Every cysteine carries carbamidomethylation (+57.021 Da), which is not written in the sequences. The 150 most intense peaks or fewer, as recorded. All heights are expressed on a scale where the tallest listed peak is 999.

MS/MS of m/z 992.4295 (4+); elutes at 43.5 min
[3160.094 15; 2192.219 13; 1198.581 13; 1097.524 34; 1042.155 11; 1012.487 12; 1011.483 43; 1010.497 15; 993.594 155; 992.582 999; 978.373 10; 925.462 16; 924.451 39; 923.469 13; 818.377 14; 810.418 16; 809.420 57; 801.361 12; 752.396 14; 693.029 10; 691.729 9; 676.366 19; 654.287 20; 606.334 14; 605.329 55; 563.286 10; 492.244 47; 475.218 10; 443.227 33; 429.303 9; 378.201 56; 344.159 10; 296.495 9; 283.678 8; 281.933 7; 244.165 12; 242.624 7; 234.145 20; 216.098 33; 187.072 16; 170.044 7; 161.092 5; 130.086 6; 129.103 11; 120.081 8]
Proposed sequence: SQQVNNFTSNDVDMETDHYSNGVGETSSNGFLNGSSK 90%
Calculated monoisotopic mass: 3965.6882 Da; Error: +0.2 ppm; Taxon: Homo sapiens; Measured neutral mass: 3965.689 Da; Order taken from the database: S1-Q2, N5-F7, T8-E25, S36-K37
Assigned peaks: [(809.420, "y8"), (378.201, "y4"), (605.329, "y6"), (492.244, "y5"), (1097.524, "y11"), (216.098, "b2"), (443.227, "b4"), (234.145, "y2"), (654.287, "b6-17"), (187.072, "int. GE"), (810.418, "y8 13C"), (1010.497, "y10"), (752.396, "y7"), (818.377, "b7"), (606.334, "y6 13C"), (1198.581, "y12"), (923.469, "y9"), (801.361, "b7-17"), (129.103, "y1-18"), (344.159, "b3"), (475.218, "y5-17"), (120.081, "Imm-F"), (130.086, "y1-17"), (161.092, "y3^2")]

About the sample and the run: Source species: Homo sapiens. The proteins underwent trypsin digestion. Fragmentation used: HCD.